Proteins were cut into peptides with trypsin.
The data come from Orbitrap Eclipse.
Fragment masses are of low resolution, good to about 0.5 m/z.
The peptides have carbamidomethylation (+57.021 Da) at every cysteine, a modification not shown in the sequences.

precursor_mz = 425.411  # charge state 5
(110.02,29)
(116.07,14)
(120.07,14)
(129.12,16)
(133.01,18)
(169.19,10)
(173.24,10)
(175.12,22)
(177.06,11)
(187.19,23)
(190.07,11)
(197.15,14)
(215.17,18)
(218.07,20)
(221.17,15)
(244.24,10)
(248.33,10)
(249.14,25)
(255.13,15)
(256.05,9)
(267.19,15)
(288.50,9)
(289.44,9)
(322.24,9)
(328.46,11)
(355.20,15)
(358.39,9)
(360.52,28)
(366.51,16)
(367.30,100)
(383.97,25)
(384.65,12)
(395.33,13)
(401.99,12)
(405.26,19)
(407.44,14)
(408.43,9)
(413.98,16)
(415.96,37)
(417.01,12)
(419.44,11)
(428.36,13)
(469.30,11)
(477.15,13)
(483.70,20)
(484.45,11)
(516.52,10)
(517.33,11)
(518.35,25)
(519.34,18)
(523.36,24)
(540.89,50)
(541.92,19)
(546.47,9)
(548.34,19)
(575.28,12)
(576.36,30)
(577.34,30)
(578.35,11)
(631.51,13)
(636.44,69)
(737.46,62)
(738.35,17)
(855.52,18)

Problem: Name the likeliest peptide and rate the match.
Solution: GCLGVHTASCPQSHNTLRK (prob. 0.99)

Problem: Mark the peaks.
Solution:
110.02 immonium H
129.12 y(1)-H2O
190.07 a(2)
218.07 b(2)
415.96 y(3)
417.01 y(3)+i
469.30 b(5)-H2O
517.33 y(4)
540.89 y(9)^2
631.51 y(5)
636.44 y(17)^3
855.52 y(7)

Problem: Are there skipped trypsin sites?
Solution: 1: after R18.